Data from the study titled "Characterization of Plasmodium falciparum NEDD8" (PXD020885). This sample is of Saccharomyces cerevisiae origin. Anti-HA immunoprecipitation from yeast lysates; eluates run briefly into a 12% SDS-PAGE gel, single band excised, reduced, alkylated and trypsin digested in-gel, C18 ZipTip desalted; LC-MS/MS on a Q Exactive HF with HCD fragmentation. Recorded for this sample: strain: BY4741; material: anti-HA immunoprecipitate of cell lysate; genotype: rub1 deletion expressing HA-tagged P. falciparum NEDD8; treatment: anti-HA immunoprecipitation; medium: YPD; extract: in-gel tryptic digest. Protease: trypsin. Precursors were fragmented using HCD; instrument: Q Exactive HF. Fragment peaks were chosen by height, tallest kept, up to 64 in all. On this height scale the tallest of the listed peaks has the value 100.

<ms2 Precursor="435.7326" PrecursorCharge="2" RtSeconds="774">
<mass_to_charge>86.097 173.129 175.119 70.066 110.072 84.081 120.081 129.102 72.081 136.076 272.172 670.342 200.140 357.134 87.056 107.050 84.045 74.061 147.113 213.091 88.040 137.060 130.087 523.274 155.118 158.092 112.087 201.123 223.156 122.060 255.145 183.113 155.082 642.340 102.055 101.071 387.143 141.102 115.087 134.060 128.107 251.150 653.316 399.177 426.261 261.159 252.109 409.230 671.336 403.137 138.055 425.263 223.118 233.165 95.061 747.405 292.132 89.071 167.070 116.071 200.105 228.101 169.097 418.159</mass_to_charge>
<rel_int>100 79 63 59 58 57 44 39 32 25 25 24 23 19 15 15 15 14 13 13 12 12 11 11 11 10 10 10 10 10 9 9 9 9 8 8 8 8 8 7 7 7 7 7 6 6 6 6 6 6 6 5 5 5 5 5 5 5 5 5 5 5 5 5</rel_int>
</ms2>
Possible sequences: {"SIFNHPR": 0.98}
Modified residues: none | Molecular formula: C39H59N13O10 | Calculated monoisotopic mass: 869.4508 Da | Error: -0.2 ppm | Intensity explained: 53% | Backbone bonds with an ion: 5 of 6 | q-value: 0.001 | Measured neutral mass: 869.451 Da
What each peak is:
70.066  immonium P
86.097  immonium L/I
87.056  immonium N
110.072  immonium H
112.087  immonium R-NH3
120.081  immonium F
158.092  y1-NH3
173.129  a2
175.119  y1
183.113  b2-H2O
201.123  b2
233.165  internal-IF-CO
252.109  internal-NH
255.145  y2-NH3
261.159  internal-IF
272.172  y2
399.177  internal-FNH
409.230  y3
523.274  y4
653.316  y5-NH3
670.342  y5